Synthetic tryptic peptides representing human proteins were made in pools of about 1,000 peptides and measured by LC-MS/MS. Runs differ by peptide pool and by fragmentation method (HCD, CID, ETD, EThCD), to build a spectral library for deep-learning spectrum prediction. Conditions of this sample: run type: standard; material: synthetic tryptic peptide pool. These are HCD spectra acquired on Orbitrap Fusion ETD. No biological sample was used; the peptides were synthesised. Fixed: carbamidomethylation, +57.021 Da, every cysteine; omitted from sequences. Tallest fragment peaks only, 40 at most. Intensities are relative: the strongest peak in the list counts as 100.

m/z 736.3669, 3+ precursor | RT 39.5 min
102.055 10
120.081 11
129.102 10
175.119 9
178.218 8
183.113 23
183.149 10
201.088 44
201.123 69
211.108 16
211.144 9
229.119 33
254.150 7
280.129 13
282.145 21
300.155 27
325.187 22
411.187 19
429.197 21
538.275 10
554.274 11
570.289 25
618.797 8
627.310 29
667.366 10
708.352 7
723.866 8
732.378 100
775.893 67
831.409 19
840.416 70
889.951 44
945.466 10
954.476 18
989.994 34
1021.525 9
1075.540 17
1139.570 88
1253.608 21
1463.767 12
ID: EVAEVESPLNPSCKIMTFR
Confidence in the match: 99%
Modified residues: only the fixed ones; Elemental formula: C95H155N25O31S2; Monoisotopic mass: 2206.0762 Da; Mass error: +1.2 ppm; Backbone bonds with an ion: 11 of 18; Measured neutral mass: 2206.079 Da; Order not fixed by the main ion series: E1-V2, P8-L9, P11-K14, M16-F18
Labelled peaks:
y12^2 732.378
y9 1139.570
y14^2 840.416
a2 201.123
y13^2 775.893
y15^2 889.951
internal AE 201.088
y17^2 989.994
b2 229.119
y10^2 627.310
b3 300.155
y9^2 570.289
internal PLN 325.187
b3-H2O 282.145
y10 1253.608
b4 429.197
b4-H2O 411.187
y14-H2O^2 831.409
b9 954.476
b2-H2O 211.108
y12 1463.767
Imm-F 120.081
y4 554.274
y16-H2O^2 945.466
y5 667.366
a1 102.055
internal PL-CO 183.149
internal PL 211.144
y1 175.119
y12-NH3^2 723.866
y10-NH3^2 618.797